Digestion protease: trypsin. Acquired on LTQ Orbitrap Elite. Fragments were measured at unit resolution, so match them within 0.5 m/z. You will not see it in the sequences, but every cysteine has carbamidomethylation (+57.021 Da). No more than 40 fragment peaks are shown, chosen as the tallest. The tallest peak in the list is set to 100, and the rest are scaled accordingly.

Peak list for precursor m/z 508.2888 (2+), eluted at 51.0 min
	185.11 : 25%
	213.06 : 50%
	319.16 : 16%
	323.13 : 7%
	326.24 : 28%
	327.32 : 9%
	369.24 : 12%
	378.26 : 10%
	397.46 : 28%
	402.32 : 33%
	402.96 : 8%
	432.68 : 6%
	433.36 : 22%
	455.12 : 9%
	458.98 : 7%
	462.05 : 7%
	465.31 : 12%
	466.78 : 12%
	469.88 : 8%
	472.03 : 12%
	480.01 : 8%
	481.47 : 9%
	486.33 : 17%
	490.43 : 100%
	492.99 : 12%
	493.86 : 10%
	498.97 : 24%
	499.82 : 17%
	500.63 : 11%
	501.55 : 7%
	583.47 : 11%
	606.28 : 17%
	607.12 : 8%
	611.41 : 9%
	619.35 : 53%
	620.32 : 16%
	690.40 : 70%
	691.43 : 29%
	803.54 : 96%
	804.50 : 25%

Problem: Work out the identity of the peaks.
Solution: y3 +GSR 319.16, y4 +N 433.36, y5 +W 619.35, y6 +A 690.40, y7 +I 803.54, y7++ 402.32, y8++ +L 458.98, b2 +VL 213.06, b3 +I 326.24, b4 +A 397.46, b5 +W 583.47, a2 185.11, y5 isotope 620.32, y6 isotope 691.43, y7 isotope 804.50

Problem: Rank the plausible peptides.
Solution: VLIAWNGSR
ID confidence: confident

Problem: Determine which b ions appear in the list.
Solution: b2, b3, b4 and b5.

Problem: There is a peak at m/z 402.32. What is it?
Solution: The peak at m/z 402.32 is assigned to y7++, which represents the last 7 residues (IAWNGSR), charge 2+.